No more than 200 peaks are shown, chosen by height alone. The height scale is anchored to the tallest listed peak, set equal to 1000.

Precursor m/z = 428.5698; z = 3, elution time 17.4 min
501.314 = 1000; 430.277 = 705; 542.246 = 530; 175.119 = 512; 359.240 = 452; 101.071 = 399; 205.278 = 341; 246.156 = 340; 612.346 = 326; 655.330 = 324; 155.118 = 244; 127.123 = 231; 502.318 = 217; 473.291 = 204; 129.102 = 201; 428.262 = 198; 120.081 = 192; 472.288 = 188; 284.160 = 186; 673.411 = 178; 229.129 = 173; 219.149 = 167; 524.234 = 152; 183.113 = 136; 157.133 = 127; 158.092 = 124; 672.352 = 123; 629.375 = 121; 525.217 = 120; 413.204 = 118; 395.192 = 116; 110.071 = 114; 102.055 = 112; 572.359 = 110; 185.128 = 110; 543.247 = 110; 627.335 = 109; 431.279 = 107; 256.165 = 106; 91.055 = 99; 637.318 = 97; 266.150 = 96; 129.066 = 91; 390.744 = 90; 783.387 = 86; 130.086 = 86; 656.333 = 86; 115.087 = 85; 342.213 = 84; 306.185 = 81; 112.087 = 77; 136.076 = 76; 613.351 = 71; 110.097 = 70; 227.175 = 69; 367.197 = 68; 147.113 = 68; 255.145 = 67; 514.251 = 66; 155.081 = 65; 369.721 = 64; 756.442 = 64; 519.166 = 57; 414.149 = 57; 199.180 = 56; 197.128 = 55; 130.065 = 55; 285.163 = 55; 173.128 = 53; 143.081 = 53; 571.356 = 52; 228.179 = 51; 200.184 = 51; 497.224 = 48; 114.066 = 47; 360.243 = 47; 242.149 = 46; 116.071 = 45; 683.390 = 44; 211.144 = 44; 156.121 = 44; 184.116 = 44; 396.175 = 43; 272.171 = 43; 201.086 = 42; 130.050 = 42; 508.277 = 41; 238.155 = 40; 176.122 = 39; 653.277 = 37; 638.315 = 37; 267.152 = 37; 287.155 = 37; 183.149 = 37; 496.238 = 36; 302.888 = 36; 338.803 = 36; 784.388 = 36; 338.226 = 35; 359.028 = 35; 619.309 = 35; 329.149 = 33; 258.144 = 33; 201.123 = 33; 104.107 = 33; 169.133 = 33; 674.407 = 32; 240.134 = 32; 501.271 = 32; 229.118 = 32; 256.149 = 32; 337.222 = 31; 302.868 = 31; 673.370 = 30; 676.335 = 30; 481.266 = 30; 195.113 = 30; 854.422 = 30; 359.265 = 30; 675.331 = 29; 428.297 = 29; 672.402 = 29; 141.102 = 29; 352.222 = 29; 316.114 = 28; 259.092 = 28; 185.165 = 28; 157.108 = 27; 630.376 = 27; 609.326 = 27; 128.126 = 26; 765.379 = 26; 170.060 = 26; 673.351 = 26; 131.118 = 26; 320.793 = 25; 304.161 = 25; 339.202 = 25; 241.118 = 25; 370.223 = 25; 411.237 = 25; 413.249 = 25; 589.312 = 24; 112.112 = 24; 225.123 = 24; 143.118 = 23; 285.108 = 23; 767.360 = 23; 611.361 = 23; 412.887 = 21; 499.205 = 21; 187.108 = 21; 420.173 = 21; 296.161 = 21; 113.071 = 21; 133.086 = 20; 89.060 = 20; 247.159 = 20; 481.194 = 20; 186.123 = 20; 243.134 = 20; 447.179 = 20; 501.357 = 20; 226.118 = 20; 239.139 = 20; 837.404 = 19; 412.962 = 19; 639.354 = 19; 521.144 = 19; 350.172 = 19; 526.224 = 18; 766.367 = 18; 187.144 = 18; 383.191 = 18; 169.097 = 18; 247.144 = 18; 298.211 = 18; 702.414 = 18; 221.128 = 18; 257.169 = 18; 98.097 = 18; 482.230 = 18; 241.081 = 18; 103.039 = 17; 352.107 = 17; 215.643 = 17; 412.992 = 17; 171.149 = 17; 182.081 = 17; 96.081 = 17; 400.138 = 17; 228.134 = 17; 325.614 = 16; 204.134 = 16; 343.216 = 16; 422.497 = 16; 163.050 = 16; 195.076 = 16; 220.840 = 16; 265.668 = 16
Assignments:
y1 175.119
y2 246.156
y3 359.240
y4 430.277
y4(2+) 215.643
y5 501.314
y6 629.375
b1 155.118
b2 284.160
b3 413.204
b4 542.246
b5 655.330
b6 783.387
b7 854.422
y1-H2O 157.108
y1-NH3 158.092
y2-NH3 229.129
y3-NH3 342.213
y4-NH3 413.249
y6-NH3 612.346
b2-H2O 266.150
b3-H2O 395.192
b3-NH3 396.175
b4-H2O 524.234
b4-NH3 525.217
b5-H2O 637.318
b6-H2O 765.379
b6-NH3 766.367
b6-H2O(2+) 383.191
b7-NH3 837.404
a1 127.123
a2 256.165
a4 514.251
a5 627.335
internal AA-CO 115.087
internal AA 143.081
internal AL-CO 157.133
internal AL 185.128
internal EL-H2O 225.123
internal EE-H2O 241.081
internal LQ 242.149
internal EL 243.134
internal EE 259.092
Imm-Q 101.071
Imm-E 102.055
Imm-R-NH3 112.087
a1 iso1 128.126
b1 iso1 156.121
y1 iso1 176.122
y2 iso1 247.159
a2 iso1 257.169
b2-H2O iso1 267.152
b2 iso1 285.163
y3-NH3 iso1 343.216
y3 iso1 360.243
y4 iso1 431.279
y5 iso1 502.318
b4-NH3 iso1 526.224
b4 iso1 543.247
y6-NH3 iso1 613.351
y6 iso1 630.376
b5 iso1 656.333
b6 iso1 784.388
ID: (+26)-KEEELQAALAR (90%)
PTMs: an acetaldehyde adduct on the N-terminus
Intensity explained: 58%
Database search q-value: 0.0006
Observed mass: 1282.688 Da
Order taken from the database: none

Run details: Sample: Mus musculus. The digesting enzyme was trypsin. Fragmentation by HCD; spectra measured on Q Exactive.